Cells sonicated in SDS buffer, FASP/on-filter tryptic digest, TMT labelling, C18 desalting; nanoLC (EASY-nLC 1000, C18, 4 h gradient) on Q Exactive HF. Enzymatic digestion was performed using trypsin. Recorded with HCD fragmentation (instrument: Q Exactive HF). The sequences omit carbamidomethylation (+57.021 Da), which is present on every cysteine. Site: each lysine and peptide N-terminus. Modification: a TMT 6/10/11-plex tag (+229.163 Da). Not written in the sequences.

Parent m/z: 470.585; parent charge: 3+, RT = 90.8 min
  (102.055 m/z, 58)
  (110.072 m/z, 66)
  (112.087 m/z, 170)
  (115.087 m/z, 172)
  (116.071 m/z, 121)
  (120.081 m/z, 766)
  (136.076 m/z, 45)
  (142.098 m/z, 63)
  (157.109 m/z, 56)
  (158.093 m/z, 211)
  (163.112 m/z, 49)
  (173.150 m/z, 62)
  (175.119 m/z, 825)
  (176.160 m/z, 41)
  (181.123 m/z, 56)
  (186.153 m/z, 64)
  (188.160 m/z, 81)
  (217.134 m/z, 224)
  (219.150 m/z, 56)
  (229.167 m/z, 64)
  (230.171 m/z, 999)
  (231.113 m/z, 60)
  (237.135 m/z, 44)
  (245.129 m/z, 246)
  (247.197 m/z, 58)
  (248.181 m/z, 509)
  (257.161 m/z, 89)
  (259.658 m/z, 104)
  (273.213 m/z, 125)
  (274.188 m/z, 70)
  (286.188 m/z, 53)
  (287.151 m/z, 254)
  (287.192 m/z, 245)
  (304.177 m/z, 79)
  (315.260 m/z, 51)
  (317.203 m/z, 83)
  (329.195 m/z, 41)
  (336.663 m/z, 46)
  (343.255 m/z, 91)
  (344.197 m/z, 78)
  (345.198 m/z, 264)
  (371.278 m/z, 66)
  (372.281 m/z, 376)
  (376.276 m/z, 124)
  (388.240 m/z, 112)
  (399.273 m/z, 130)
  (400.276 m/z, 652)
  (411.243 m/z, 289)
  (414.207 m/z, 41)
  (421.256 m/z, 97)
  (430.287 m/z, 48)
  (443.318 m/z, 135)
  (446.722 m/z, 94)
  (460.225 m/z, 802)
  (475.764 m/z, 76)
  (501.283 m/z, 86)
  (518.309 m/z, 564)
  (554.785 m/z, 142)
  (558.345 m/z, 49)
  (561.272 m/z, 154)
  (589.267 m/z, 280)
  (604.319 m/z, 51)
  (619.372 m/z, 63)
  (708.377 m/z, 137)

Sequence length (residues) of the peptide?
Number of residues: 9.

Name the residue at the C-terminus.
Arginine, i.e. R.

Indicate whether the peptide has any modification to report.
None.

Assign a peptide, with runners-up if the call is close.
DDEFRPFVR, probability 0.99

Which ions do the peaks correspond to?
102.055 -> imm E; 112.087 -> imm R-NH3; 120.081 -> imm F; 157.109 -> y1-H2O; 158.093 -> y1-NH3; 175.119 -> y1; 217.134 -> internal PF-CO; 230.171 -> cleaved tag; 245.129 -> internal PF; 257.161 -> y2-NH3; 259.658 -> y4²⁺; 274.188 -> y2; 304.177 -> internal FR; 317.203 -> a1; 329.195 -> y5-NH3²⁺; 344.197 -> internal PFV; 345.198 -> b1; 411.243 -> y6²⁺; 421.256 -> y3; 446.722 -> b5²⁺; 460.225 -> b2; 475.764 -> y7²⁺; 501.283 -> y4-NH3; 518.309 -> y4; 561.272 -> a3; 589.267 -> b3

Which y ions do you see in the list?
y1, y2, y3, y4, y6 and y7.

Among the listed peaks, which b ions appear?
b1, b2, b3 and b5.

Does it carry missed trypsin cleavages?
Zero missed sites.